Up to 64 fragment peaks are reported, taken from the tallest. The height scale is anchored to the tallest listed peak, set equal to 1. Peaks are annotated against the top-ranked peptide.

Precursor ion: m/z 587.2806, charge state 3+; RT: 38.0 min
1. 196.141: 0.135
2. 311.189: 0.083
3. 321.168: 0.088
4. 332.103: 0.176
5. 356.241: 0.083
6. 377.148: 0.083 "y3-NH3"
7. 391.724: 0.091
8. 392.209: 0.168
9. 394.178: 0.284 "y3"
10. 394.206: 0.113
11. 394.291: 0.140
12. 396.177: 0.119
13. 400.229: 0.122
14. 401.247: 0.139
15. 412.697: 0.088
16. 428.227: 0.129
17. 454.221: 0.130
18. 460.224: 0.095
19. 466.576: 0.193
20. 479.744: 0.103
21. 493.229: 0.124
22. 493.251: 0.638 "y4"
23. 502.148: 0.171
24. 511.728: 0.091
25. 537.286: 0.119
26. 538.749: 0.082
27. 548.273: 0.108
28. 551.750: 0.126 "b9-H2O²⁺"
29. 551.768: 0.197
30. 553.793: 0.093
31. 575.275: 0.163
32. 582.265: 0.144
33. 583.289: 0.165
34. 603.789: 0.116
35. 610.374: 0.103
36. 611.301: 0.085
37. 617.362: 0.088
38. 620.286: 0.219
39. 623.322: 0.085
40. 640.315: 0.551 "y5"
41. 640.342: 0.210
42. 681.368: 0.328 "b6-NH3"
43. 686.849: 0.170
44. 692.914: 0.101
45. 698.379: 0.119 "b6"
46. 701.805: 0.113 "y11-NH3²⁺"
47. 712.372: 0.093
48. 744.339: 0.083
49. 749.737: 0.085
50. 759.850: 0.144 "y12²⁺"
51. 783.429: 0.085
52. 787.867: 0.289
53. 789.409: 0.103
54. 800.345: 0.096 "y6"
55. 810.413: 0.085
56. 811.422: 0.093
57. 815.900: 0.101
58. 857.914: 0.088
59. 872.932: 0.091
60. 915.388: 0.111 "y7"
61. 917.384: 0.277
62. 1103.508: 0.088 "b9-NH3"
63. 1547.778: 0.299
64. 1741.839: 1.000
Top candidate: QLVKDNFDC[Carbamidomethyl]FVSC[Carbamidomethyl]K
Match probability: 0.99
Molecular formula: C76H118N20O24S2
Calculated mass: 1758.8069 Da
Backbone bonds with an ion: 7 of 13
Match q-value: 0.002
Neutral mass: 1758.820 Da

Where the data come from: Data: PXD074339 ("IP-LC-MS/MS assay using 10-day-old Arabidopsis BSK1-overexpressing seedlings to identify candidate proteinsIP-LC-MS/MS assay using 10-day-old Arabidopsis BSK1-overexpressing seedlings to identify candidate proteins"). The sample originates from Arabidopsis thaliana. Sample conditions: material: seedlings; time: 10 days; extract: anti-GFP immunoprecipitation. Peptides were generated by digestion with trypsin. Which instrument and fragmentation? timsTOF Pro and CID.